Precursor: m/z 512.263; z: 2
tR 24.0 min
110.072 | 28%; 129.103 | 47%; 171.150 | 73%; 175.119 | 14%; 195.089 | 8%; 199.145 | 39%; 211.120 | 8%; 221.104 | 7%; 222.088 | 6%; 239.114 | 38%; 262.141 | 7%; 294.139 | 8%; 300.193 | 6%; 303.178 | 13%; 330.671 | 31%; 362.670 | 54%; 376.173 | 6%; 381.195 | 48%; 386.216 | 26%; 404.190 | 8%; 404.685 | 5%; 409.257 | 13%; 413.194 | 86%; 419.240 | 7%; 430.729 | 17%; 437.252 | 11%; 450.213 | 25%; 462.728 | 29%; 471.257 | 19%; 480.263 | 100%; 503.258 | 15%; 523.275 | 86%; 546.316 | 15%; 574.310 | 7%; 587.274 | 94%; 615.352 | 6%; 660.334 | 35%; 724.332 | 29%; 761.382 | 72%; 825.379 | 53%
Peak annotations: {"y1": 175.119, "y2": 303.178, "y3": 450.213, "y4": 587.274, "y4^2+": 294.139, "y5": 724.332, "y5^2+": 362.670, "y6": 825.379, "y6^2+": 413.194, "y7^2+": 462.728, "b2": 199.145, "b3": 300.193, "b4": 437.252, "b5": 574.310, "y3-CH4SO": 386.216, "y4-CH4SO": 523.275, "y4-CH4SO^2+": 262.141, "y5-CH4SO": 660.334, "y5-CH4SO^2+": 330.671, "y6-CH4SO": 761.382, "y6-CH4SO^2+": 381.195, "y6-H2O^2+": 404.190, "y6-NH3^2+": 404.685, "y7-CH4SO^2+": 430.729, "b4-H2O": 419.240, "a2": 171.150, "a4": 409.257, "a5": 546.316, "precursor-CH4SO^2+": 480.263, "precursor-H2O^2+": 503.258, "TH-CO internal": 211.120, "TH-H2O internal": 221.104, "TH internal": 239.114, "THH internal": 376.173, "H immonium": 110.072}
Ranking:
1) VVTHHM(+15.99)QR	99%
Modifications: oxidation on M6; Elemental formula: C42H70N16O12S; Intensity explained: 93%; Cleavages seen: 7 of 7

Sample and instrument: Sample from Homo sapiens. Peptide fragmentation: HCD.